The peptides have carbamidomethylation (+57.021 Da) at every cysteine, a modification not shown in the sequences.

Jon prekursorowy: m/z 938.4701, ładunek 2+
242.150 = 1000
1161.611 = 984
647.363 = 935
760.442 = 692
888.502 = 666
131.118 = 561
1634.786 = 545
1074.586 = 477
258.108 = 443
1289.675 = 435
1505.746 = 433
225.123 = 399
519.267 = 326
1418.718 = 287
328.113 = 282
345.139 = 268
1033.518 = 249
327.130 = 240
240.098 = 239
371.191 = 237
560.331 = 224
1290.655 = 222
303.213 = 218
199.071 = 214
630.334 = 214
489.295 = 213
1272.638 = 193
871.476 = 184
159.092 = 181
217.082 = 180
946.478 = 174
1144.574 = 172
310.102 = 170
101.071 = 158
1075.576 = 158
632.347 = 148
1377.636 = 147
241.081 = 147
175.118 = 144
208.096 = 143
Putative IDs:
1. IQESEQSWQISAWRK (firm, 99%)
Chemical formula: C83H126N24O26 | Theoretical neutral mass: 1874.9275 Da | Cleavages seen: 12 of 14 | Observed mass: 1874.926 Da | Order taken from the database: I1-Q2, R14-K15
Peak assignments:
- Imm-Q, 101.071
- Imm-W, 159.092
- int ES-H2O, 199.071
- int ES, 217.082
- b_2-NH3+, 225.123
- int QE-H2O, 240.098
- b_2+, 242.150
- int QE, 258.108
- y_2+, 303.213
- int QES-H2O, 327.130
- int QES, 345.139
- b_3+, 371.191
- y_3+, 489.295
- y_4+, 560.331
- y_5-NH3+, 630.334
- y_5+, 647.363
- y_6+, 760.442
- y_7-NH3+, 871.476
- y_7+, 888.502
- y_8+, 1074.586
- y_9-NH3+, 1144.574
- y_9+, 1161.611
- y_10-NH3+, 1272.638
- y_10+, 1289.675
- y_11+, 1418.718
- y_12+, 1505.746
- y_13+, 1634.786

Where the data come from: Fragmentation was done with HCD. Origin: chemical peptide synthesis.